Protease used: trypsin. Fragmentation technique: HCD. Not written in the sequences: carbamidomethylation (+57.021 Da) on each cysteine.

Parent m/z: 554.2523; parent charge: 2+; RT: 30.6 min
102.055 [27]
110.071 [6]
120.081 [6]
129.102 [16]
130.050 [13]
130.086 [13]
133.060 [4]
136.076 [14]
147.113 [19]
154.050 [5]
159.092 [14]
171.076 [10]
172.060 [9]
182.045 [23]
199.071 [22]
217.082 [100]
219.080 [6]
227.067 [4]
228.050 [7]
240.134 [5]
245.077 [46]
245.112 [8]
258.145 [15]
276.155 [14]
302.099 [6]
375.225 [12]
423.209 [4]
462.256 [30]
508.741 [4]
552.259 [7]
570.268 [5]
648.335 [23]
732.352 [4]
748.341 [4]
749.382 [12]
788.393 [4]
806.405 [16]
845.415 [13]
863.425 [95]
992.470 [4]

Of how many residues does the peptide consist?
Peptide length = 10 residues.

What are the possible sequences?
  N[Deamidated]EGGTWSVEK (99%)

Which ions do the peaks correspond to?
mz,ion
147.113,y1
276.155,y2
375.225,y3
462.256,y4
648.335,y5
749.382,y6
806.405,y7
863.425,y8
992.470,y9
245.077,b2
302.099,b3
129.102,y1-H2O
130.086,y1-NH3
258.145,y2-H2O
732.352,y6-NH3
788.393,y7-H2O
845.415,y8-H2O
423.209,y8-H2O²⁺
227.067,b2-H2O
228.050,b2-NH3
217.082,a2
102.055,imm E
159.092,imm W